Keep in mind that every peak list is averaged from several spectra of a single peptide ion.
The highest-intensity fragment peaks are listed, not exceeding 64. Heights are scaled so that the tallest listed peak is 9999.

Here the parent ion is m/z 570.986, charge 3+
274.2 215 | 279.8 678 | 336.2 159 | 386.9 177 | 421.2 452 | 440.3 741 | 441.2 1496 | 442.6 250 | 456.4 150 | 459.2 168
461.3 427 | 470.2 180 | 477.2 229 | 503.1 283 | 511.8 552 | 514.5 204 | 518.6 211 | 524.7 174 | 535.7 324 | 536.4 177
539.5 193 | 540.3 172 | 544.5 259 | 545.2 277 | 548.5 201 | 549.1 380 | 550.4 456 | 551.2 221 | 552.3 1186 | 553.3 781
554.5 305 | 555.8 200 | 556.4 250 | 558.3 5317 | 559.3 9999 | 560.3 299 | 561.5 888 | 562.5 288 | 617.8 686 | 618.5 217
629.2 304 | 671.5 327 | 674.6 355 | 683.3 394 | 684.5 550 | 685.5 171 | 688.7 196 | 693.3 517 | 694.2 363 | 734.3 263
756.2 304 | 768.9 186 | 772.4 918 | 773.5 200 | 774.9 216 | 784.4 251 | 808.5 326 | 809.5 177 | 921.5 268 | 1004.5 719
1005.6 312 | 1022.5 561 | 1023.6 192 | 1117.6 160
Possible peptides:
- EAYLVHLLTIPENAK, 0.99
Molecular formula: C79H127N19O23
Explained intensity: 49%
Bond coverage: 7 of 14
Annotated peaks:
274.2 215 unassigned | 279.8 678 unassigned | 336.2 159 unassigned | 386.9 177 unassigned | 421.2 452 unassigned | 440.3 741 unassigned | 441.2 1496 unassigned | 442.6 250 unassigned | 456.4 150 unassigned | 459.2 168 unassigned
461.3 427 y4 | 470.2 180 unassigned | 477.2 229 b4 | 503.1 283 unassigned | 511.8 552 unassigned | 514.5 204 unassigned | 518.6 211 unassigned | 524.7 174 unassigned | 535.7 324 unassigned | 536.4 177 unassigned
539.5 193 unassigned | 540.3 172 unassigned | 544.5 259 unassigned | 545.2 277 unassigned | 548.5 201 unassigned | 549.1 380 unassigned | 550.4 456 unassigned | 551.2 221 unassigned | 552.3 1186 unassigned | 553.3 781 unassigned
554.5 305 unassigned | 555.8 200 unassigned | 556.4 250 unassigned | 558.3 5317 y5 | 559.3 9999 y10-H2O++ or b5-NH3 | 560.3 299 unassigned | 561.5 888 unassigned | 562.5 288 unassigned | 617.8 686 unassigned | 618.5 217 unassigned
629.2 304 unassigned | 671.5 327 y6 | 674.6 355 y12++ | 683.3 394 unassigned | 684.5 550 unassigned | 685.5 171 unassigned | 688.7 196 unassigned | 693.3 517 unassigned | 694.2 363 unassigned | 734.3 263 unassigned
756.2 304 y13++ | 768.9 186 unassigned | 772.4 918 y7 | 773.5 200 y7 isotope | 774.9 216 unassigned | 784.4 251 unassigned | 808.5 326 b7-H2O | 809.5 177 b7-H2O isotope | 921.5 268 unassigned | 1004.5 719 unassigned
1005.6 312 unassigned | 1022.5 561 unassigned | 1023.6 192 unassigned | 1117.6 160 unassigned

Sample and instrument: Species sampled: Schizosaccharomyces pombe. Peptides were fragmented with CID. Low-resolution MS/MS; allow 0.5 m/z on fragment masses.